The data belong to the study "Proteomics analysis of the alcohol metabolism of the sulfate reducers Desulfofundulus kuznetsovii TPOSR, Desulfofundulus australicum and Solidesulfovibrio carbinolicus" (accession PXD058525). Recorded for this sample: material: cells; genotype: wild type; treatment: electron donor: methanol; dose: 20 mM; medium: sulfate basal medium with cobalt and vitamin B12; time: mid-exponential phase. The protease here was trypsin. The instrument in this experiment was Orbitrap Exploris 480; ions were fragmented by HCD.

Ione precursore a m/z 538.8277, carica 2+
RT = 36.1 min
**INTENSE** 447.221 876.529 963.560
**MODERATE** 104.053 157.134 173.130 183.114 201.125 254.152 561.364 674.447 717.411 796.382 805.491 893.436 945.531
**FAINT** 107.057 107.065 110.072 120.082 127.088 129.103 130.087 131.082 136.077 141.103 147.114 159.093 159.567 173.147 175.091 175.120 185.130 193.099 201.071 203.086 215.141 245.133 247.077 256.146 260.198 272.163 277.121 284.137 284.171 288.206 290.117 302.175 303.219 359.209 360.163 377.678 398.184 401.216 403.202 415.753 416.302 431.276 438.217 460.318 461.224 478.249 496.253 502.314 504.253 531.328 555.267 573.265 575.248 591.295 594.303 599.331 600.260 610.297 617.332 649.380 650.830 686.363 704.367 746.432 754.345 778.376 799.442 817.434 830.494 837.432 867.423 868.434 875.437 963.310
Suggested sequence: ISAMLTSLLK, probability 99%
Mods: none; Chemical formula: C48H89N11O14S; Monoisotopic mass: 1075.6311 Da; Measured neutral mass: 1075.641 Da; Residues whose order the peaks leave open: none
Assignments:
147.11,y_1
260.20,y_2
460.32,y_4
561.36,y_5
674.45,y_6
805.49,y_7
876.53,y_8
963.56,y_9
201.13,b_2
272.16,b_3
403.20,b_4
617.33,b_6
704.37,b_7
129.10,y_1-H2O
130.09,y_1-NH3
183.11,b_2-H2O
254.15,b_3-H2O
599.33,b_6-H2O
686.36,b_7-H2O
799.44,b_8-H2O
173.13,a_2
175.09,int. AM-CO
203.09,int. AM
215.14,int. LT
245.13,int. ML
290.12,int. SAM
302.18,int. LTS
104.05,imm(M)